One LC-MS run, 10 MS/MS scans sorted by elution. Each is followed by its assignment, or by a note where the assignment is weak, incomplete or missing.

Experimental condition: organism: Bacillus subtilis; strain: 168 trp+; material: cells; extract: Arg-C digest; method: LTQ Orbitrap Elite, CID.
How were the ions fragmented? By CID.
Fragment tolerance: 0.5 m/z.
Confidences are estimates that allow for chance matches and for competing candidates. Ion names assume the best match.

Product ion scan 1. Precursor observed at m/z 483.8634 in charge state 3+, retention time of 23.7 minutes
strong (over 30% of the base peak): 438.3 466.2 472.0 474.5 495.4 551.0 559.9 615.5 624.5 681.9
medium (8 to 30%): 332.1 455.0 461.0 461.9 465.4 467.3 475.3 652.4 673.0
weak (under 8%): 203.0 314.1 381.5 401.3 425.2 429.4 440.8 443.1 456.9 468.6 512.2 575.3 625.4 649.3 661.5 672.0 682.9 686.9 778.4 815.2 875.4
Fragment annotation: 425.2 = y3 +YDK; 512.2 = y4 +S; 649.3 = y5 +H; 778.4 = y6 +E; 875.4 = y7 +P; 438.3 = y7 2+; 495.4 = y8 2+ +N; 559.9 = y9 2+ +E; 624.5 = y10 2+ +E; 681.9 = y11 2+ +N[Deamidated]; 455.0 = y11 3+; 203.0 = b2 +SN[Deamidated]; 332.1 = b3 +E; 575.3 = b5 +EN; 401.3 = b7 2+ +PE; 652.4 = b11 2+; 314.1 = b3-H2O; 443.1 = b4-H2O; 461.0 = b4 or b8-H2O 2+; 673.0 = y11-H2O 2+ or y11-NH3 2+
Candidate: SN[Deamidated]EENPEHSYDK (very strong)
Modifications: deamidation on N2

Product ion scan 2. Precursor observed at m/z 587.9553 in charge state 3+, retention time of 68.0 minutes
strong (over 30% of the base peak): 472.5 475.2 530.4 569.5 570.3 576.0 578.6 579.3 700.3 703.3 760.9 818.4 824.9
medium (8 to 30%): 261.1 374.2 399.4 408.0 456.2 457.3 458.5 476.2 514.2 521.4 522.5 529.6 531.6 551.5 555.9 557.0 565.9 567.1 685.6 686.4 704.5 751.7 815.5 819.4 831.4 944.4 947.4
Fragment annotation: 261.1 = y3 +GGK; 374.2 = y4 +L; 475.2 = y5 +T; 703.3 = y7 +DL; 818.4 = y8 +D; 947.4 = y9 +E; 760.9 = y16 2+; 824.9 = y17 2+ +K; 700.3 = b8; 408.0 = b9 2+ +N[Deamidated]; 944.4 = b10 +E; 472.5 = b10 2+; 530.4 = b11 2+ +D; 570.3 = y6-H2O; 456.2 = a6; 476.2 = y5 isotope; 704.5 = y7 isotope; 819.4 = y8 isotope
Candidate: IKAGGGTN[Deamidated]N[Deamidated]EDDLTLGGK (strong)
Modifications: deamidation on N8 and deamidation on N9

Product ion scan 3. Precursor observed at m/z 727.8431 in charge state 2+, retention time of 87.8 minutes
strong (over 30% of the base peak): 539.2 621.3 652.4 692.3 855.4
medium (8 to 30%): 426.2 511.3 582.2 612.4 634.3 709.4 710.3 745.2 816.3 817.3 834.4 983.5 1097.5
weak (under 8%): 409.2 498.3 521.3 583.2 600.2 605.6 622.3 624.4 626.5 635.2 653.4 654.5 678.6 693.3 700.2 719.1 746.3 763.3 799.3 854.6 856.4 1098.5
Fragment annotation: 409.2 = y3 +YVK; 621.3 = y5 +PD; 692.3 = y6 +A; 855.4 = y7 +Y; 983.5 = y8 +Q; 1097.5 = y9 +N; 600.2 = b5; 763.3 = b6 +Y; 834.4 = b7 +A; 582.2 = b5-H2O; 745.2 = b6-H2O; 816.3 = b7-H2O; 622.3 = y5 isotope; 693.3 = y6 isotope; 856.4 = y7 isotope; 1098.5 = y9 isotope
Candidate: EN[Deamidated]LNQYAPDYVK (strong); alternatively ENLN[Deamidated]QYAPDYVK (very weak)
Modifications: deamidation on N2

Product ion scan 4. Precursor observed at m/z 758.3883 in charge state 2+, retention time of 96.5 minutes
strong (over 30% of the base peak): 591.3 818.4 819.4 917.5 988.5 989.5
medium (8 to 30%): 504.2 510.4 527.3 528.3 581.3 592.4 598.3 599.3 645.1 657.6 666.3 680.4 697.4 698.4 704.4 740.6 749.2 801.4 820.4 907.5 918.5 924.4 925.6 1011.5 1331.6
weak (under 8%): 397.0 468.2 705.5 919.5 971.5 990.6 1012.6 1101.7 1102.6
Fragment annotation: 504.2 = y4; 591.3 = y5 +S; 704.4 = y6 +L; 818.4 = y7 +N; 917.5 = y8 +V; 988.5 = y9 +A; 1101.7 = y10 +L; 1331.6 = y12 +DN[Deamidated]; 666.3 = y12 2+; 528.3 = b5; 599.3 = b6 +A; 698.4 = b7 +V; 1012.6 = b10 +NLS; 801.4 = y7-NH3; 971.5 = y9-NH3; 657.6 = y12-H2O 2+; 397.0 = b4-H2O; 510.4 = b5-H2O; 581.3 = b6-H2O; 680.4 = b7-H2O; 907.5 = b9-H2O; 749.2 = parent-H2O 2+; 592.4 = y5 isotope; 705.5 = y6 isotope; 819.4 = y7 isotope; 918.5 = y8 isotope; 989.5 = y9 isotope; 1102.6 = y10 isotope
Candidate: AIDN[Deamidated]LAVNLSNENK (moderate); alternatively AIDNLAVN[Deamidated]LSNENK (very weak)

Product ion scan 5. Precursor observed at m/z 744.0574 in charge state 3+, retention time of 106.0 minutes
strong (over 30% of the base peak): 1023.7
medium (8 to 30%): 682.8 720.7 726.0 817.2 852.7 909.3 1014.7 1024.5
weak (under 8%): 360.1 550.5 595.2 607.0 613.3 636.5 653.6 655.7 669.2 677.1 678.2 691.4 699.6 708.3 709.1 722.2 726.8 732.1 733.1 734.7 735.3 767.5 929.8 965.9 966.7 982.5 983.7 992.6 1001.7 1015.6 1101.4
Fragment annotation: 767.5 = y13 2+; 817.2 = y14 2+ +V; 852.7 = y15 2+ +A; 909.3 = y16 2+ +L; 1023.7 = y18 2+ +DN; 682.8 = y18 3+; 720.7 = y19 3+ +I; 1014.7 = y18-H2O 2+
Candidate: AIDNLAVNLSNEN[Deamidated]KKSEIEK (very weak); alternatively AIDNLAVNLSN[Deamidated]ENKKSEIEK (very weak); alternatively AIDNLAVN[Deamidated]LSNENKKSEIEK (very weak)

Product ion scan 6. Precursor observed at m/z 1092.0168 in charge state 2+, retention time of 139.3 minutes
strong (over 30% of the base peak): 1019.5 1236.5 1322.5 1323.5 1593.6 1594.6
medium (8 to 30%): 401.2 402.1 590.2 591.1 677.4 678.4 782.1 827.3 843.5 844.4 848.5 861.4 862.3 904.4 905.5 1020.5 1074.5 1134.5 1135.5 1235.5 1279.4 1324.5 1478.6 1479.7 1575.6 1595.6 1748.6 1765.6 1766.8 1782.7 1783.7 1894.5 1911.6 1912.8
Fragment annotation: 401.2 = y3 +EPR; 677.4 = y5 +YI; 904.4 = y8 +GGL; 1019.5 = y9 +N[Deamidated]; 1134.5 = y10 +D; 1235.5 = y11 +T; 1322.5 = y12 +S; 1478.6 = y14 +GV; 1593.6 = y15 +N[Deamidated]; 590.2 = b5; 861.4 = b8 +N[Deamidated]GV; 1279.4 = b12; 1782.7 = b17; 1575.6 = y15-H2O; 843.5 = b8-H2O; 844.4 = b8-NH3; 1765.6 = b17-NH3; 862.3 = b8 isotope; 905.5 = y8 isotope; 1020.5 = y9 isotope; 1135.5 = y10 isotope; 1766.8 = b17-NH3 isotope; 1783.7 = b17 isotope
Candidate: FNTNIN[Deamidated]GVSTDN[Deamidated]GGLYIEPR (strong)
Modifications: deamidation on N6 and deamidation on N12

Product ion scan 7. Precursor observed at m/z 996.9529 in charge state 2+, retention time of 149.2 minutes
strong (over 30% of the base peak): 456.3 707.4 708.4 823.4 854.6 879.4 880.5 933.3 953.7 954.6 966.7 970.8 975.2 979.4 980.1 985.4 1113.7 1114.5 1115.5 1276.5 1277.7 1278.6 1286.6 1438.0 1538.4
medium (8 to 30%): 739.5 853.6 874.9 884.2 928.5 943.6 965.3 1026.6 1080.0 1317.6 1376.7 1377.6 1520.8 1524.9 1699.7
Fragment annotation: 707.4 = y6; 879.4 = y8 +GD; 1026.6 = y9 +F; 1113.7 = y10 +S; 1276.5 = y11 +Y; 1114.5 = b9; 1286.6 = b11 +GD; 1699.7 = b15; 708.4 = y6 isotope; 1115.5 = b9 isotope
Candidate: LN[Deamidated]EM[Oxidation]IVYSFGDPSNN[Deamidated]FK (weak); alternatively LN[Deamidated]EM[Oxidation]IVYSFGDPSN[Deamidated]NFK (very weak); alternatively LNEM[Oxidation]IVYSFGDPSN[Deamidated]N[Deamidated]FK (very weak)

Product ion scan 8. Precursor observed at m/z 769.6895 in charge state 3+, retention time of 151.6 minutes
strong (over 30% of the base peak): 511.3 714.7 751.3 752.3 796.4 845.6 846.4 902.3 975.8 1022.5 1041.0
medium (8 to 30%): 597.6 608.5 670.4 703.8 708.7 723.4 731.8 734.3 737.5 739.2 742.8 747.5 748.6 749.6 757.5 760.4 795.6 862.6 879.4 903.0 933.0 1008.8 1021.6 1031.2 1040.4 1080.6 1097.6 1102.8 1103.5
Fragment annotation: 608.5 = y5; 723.4 = y6 +N[Deamidated]; 1022.5 = y9 +PSN[Deamidated]; 714.7 = y13 2+; 796.4 = y14 2+ +Y; 845.6 = y15 2+ +V; 902.3 = y16 2+ +I; 975.8 = y17 2+ +M[Oxidation]; 1040.4 = y18 2+ +E; 1097.6 = y19 2+ +N; 879.4 = b7
Candidate: LNEM[Oxidation]IVYSFGDPSN[Deamidated]N[Deamidated]FKEGK (moderate)

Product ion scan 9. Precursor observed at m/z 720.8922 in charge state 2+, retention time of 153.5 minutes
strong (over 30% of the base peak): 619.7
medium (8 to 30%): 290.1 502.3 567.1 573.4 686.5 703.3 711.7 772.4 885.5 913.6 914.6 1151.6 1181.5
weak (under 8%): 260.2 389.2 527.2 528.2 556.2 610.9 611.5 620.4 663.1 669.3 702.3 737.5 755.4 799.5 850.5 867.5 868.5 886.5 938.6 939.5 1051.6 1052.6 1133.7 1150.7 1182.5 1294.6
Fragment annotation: 290.1 = y2 +DR; 389.2 = y3 +V; 502.3 = y4 +L; 573.4 = y5 +A; 686.5 = y6 +I; 799.5 = y7 +L; 619.7 = y11 2+; 527.2 = b5; 755.4 = b7 +N[Deamidated]L; 868.5 = b8 +I; 939.5 = b9 +A; 1052.6 = b10 +L; 1151.6 = b11 +V; 669.3 = y6-NH3; 610.9 = y11-H2O 2+; 737.5 = b7-H2O; 850.5 = b8-H2O; 1133.7 = b11-H2O; 711.7 = parent-H2O 2+
Candidate: DSPNLN[Deamidated]LIALVDR (weak); alternatively DSPN[Deamidated]LNLIALVDR (weak)

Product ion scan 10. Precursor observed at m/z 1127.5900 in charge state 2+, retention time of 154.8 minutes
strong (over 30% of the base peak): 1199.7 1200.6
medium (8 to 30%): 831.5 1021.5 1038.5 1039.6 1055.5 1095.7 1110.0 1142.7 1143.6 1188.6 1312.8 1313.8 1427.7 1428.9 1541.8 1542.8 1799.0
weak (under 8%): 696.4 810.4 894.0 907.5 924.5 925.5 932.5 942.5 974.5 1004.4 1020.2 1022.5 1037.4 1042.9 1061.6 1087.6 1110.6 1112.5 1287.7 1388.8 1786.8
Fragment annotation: 831.5 = y7; 932.5 = y8 +T; 1142.7 = y10 +PL; 1199.7 = y11 +G; 1312.8 = y12 +I; 1427.7 = y13 +N[Deamidated]; 1541.8 = y14 +N; 1799.0 = y17 +SGI; 942.5 = b9; 1055.5 = b10 +I; 1112.5 = b11 +G; 696.4 = b7-NH3; 810.4 = b8-NH3; 924.5 = b9-H2O; 925.5 = b9-NH3; 1037.4 = b10-H2O; 1038.5 = b10-NH3; 1095.7 = b11-NH3; 1039.6 = b10-NH3 isotope; 1143.6 = y10 isotope; 1200.6 = y11 isotope; 1313.8 = y12 isotope; 1428.9 = y13 isotope; 1542.8 = y14 isotope
Candidate: LNNNSGINN[Deamidated]IGPLTNLTQLDK (strong)
Modifications: deamidation on N9